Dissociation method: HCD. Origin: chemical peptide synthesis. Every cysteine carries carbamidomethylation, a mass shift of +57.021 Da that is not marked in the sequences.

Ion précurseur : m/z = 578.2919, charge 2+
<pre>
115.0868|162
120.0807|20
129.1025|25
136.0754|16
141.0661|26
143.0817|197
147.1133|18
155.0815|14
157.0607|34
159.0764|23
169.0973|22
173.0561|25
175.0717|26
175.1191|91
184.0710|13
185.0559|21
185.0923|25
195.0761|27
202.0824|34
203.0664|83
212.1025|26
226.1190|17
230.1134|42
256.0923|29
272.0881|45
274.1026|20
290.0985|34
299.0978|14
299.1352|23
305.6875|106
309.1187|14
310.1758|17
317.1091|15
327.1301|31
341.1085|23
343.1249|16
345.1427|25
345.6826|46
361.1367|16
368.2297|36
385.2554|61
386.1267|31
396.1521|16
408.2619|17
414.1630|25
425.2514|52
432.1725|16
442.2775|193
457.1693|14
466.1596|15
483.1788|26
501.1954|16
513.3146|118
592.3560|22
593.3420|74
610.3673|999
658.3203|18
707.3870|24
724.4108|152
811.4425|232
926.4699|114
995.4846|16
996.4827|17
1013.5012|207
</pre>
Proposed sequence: AASDSNPAGPLR
Confidence in the match: 99%
Elemental formula: C47H78N16O18
Calculated monoisotopic mass: 1154.5680 Da
Cleavages seen: 9 of 11
Neutral mass: 1154.569 Da
Residues the ladder does not order: P10-L11
Assigned peaks: a2 (115.0868); int. AS-H2O (141.0661); b2 (143.0817); int. GP (155.0815); int. AS (159.0764); int. PA (169.0973); int. SD-CO (175.0717); y1 (175.1191); int. SN-H2O (184.0710); int. SD-H2O (185.0559); int. SN (202.0824); int. SD (203.0664); b3-H2O (212.1025); int. PAG (226.1190); b3 (230.1134); int. ASD-H2O (256.0923); int. SDS-H2O (272.0881); int. ASD (274.1026); int. SDS (290.0985); int. DSN-H2O (299.0978); int. SNP (299.1352); y6++ (305.6875); int. DSN (317.1091); b4-H2O (327.1301); b4 (345.1427); int. ASDS (361.1367); y3-NH3 (368.2297); y3 (385.2554); b5-H2O (414.1630); y4-NH3 (425.2514); b5 (432.1725); y4 (442.2775); y5 (513.3146); y6-NH3 (593.3420); y6 (610.3673); y7-NH3 (707.3870); y7 (724.4108); y8 (811.4425); y9 (926.4699); y10-H2O (995.4846); y10-NH3 (996.4827); y10 (1013.5012)